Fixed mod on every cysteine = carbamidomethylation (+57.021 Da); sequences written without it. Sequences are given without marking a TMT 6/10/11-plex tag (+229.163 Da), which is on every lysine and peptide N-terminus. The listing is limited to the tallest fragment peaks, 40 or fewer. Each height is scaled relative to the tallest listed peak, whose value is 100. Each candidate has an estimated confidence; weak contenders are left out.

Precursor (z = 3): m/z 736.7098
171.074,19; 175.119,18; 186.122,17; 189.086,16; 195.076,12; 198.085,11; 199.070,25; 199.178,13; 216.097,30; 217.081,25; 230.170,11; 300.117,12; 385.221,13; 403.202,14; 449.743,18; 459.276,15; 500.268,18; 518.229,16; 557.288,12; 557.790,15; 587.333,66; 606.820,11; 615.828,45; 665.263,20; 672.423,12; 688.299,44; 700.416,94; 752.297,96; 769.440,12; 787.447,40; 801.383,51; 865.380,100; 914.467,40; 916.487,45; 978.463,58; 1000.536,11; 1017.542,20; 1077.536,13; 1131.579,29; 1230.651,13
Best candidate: QTQISETNVILSM(+15.99)DNNR
Confidence: very strong, 99%
Runners-up: none
Mods: oxidation on M13
Elemental formula: C87[13C]4H155N26[15N]O34S
Theoretical neutral mass: 2207.1055 Da
Matched intensity: 81%
Cleavages seen: 14 of 16
Protein: Keratin, type II cytoskeletal 1 (KRT1, P04264)
Residues: 327-343
Residues whose order the peaks leave open: Q1-T2
Peak assignments:
  175.12 y1
  189.09 int(SE-CO)
  198.09 int(TN-H2O)
  199.07 int(SE-H2O)
  216.10 int(TN)
  217.08 int(SE)
  230.17 whole tag
  403.20 y3
  459.28 b2
  518.23 y4
  587.33 b3
  665.26 y5
  672.42 a4
  688.30 y6-CH4SO
  700.42 b4
  752.30 y6
  769.44 b5-H2O
  787.45 b5
  801.38 y7-CH4SO
  865.38 y7
  914.47 y8-CH4SO
  916.49 b6
  978.46 y8
  1017.54 b7
  1077.54 y9
  1131.58 b8
  1230.65 b9

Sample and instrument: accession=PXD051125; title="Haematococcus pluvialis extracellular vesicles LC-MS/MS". Recorded for this sample: organism: Haematococcus pluvialis; material: extracellular vesicles from culture medium; treatment: high light (350 µmol/m2/s) and sodium acetate (45 mM) stress; extract: exosome protein extraction kit, tryptic peptides; method: TMT labelling, HPLC fractionation, LC-MS/MS. Peptides were generated by digestion with trypsin.